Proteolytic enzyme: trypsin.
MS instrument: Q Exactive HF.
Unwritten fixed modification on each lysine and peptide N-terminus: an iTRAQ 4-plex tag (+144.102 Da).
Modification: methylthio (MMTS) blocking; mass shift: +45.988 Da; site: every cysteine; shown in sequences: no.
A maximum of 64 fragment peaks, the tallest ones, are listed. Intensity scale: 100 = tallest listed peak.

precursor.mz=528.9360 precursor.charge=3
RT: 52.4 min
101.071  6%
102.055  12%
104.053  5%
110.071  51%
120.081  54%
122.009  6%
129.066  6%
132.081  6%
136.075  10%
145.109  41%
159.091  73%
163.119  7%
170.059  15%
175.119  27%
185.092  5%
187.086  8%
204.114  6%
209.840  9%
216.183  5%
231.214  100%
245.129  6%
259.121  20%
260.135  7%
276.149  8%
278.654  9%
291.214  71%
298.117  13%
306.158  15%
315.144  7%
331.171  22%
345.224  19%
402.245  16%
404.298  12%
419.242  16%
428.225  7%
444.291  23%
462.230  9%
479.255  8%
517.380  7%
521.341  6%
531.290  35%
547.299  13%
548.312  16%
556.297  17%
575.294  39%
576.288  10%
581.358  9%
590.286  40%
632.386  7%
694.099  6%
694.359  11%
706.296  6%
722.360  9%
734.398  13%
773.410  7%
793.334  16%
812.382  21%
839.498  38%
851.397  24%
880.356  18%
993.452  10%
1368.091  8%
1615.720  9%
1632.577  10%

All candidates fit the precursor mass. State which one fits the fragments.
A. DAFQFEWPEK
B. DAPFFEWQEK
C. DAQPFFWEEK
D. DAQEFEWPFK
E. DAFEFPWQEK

Candidate B. b and y ions matched in the spectrum: 3 for A, 9 for B, 3 for C, 3 for D and 6 for E.

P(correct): 0.99
What each peak is: 159.09 -> W immonium; 291.21 -> y1; 120.08 -> F immonium; 145.11 -> cleaved tag; 575.29 -> b4; 531.29 -> y3-NH3; 851.40 -> b6; 331.17 -> b2; 402.25 -> y2-H2O; 548.31 -> y3; 734.40 -> y4; 547.30 -> a4; 102.06 -> E immonium; 722.36 -> b5; 428.23 -> b3; 260.14 -> b1; 101.07 -> Q immonium